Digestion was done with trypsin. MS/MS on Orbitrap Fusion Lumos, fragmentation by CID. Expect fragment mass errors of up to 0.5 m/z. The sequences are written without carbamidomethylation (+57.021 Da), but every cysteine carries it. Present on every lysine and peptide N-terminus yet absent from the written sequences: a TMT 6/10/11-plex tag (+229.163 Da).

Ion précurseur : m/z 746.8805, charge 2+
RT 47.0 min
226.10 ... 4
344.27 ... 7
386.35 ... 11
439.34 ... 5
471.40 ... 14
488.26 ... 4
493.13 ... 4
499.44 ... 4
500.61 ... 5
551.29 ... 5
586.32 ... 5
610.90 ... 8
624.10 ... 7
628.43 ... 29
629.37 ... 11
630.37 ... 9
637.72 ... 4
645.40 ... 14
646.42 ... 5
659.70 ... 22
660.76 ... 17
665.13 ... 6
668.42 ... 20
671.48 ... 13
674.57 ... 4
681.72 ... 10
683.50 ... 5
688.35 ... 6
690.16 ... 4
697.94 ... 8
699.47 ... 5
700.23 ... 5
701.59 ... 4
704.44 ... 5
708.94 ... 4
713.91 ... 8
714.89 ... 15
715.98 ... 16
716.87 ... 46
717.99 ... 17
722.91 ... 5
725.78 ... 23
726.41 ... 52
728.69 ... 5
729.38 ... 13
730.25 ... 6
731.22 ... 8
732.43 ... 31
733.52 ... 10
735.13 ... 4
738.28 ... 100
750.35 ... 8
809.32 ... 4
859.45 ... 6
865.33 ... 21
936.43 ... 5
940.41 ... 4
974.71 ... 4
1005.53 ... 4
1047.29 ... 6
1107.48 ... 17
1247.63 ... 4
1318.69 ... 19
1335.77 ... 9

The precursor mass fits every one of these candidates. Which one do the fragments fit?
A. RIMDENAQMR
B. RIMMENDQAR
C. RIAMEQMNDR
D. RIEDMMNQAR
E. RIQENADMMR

Answer: D (RIEDMMNQAR).

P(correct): 99%
Ions assigned:
738.28,parent-H2O^2
726.41,b4-NH3
628.43,b3
865.33,y7
1318.69,b9
1107.48,y9
471.40,a2
386.35,b1
629.37,b3+i
750.35,y6
1247.63,b8
1005.53,b6
499.44,b2
488.26,y4